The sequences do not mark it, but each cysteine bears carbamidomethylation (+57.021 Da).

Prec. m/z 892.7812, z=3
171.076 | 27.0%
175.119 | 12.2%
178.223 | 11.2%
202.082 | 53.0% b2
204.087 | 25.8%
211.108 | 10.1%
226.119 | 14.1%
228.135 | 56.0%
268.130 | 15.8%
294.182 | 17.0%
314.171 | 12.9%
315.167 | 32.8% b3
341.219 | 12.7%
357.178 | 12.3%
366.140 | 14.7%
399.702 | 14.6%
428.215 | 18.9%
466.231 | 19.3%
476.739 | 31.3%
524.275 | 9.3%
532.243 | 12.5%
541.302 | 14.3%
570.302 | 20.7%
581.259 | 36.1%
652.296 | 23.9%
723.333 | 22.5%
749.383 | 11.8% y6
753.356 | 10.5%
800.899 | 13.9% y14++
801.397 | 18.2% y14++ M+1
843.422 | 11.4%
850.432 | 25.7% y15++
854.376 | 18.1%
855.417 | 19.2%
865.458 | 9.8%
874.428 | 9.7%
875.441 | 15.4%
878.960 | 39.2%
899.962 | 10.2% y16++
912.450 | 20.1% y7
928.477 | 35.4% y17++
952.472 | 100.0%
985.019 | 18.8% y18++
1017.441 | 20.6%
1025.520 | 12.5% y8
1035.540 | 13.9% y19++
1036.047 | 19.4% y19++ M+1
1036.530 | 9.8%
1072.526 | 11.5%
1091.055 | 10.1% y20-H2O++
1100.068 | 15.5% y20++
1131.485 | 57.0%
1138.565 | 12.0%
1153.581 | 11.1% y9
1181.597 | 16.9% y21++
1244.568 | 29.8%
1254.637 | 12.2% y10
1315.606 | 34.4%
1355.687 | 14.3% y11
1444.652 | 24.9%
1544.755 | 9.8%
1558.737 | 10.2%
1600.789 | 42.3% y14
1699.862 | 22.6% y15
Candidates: {"SNLYETLGVVGSTTTQLYTDRTEK": "99%"}
Mods: none
Chemical formula: C115H186N30O43
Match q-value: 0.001
From protein: Transforming growth factor-beta-induced protein ig-h3 (TGFBI, Q15582)
Specificity: one end was not made by the enzyme
Stretches of unproven order: S1-N2, G11-T13, T19-K24

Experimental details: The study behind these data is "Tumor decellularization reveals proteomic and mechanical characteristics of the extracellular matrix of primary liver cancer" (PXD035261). The analysed material came from Homo sapiens. Digestion of the proteins employed trypsin. These are HCD spectra acquired on Orbitrap Fusion Lumos.